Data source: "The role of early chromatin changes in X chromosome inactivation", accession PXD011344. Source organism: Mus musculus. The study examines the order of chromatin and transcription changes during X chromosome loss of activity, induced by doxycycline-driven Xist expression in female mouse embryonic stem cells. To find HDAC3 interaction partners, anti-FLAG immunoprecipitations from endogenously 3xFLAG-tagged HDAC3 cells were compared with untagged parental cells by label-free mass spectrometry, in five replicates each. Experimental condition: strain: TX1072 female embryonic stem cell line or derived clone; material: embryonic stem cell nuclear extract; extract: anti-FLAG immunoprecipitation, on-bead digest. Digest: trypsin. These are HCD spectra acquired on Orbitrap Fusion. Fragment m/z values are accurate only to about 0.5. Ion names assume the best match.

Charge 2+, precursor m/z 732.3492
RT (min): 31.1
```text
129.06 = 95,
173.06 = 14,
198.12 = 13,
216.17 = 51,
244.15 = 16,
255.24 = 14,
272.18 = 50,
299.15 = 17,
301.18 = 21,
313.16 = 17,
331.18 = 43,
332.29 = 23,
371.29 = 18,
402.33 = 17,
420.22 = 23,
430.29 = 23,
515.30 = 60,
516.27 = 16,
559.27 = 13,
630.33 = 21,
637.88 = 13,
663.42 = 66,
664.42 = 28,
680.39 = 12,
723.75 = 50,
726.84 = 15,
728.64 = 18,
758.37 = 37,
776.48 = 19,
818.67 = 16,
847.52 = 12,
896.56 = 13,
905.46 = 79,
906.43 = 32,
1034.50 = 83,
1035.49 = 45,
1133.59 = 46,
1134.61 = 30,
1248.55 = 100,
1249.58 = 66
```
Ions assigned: 198.12: b2-H2O; 216.17: b2; 255.24: y2-NH3; 272.18: y2; 313.16: b3-H2O; 331.18: b3; 402.33: a4; 430.29: b4; 515.30: y4; 516.27: y4 isotope; 559.27: b5; 630.33: y5; 723.75: parent-H2O++; 758.37: y6; 905.46: y7; 906.43: y7 isotope; 1034.50: y8; 1035.49: y8 isotope; 1133.59: y9; 1134.61: y9 isotope; 1248.55: y10; 1249.58: y10 isotope
Likeliest peptide: SKDVEFQDGWPR
Certainty: 0.99
Formula: C65H94N18O21 | Calculated mass: 1462.6841 Da | Bonds covered: 8 of 11 | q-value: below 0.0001 | Precursor neutral mass: 1462.684 Da | Order taken from the database: S1-K2, G9-W10, P11-R12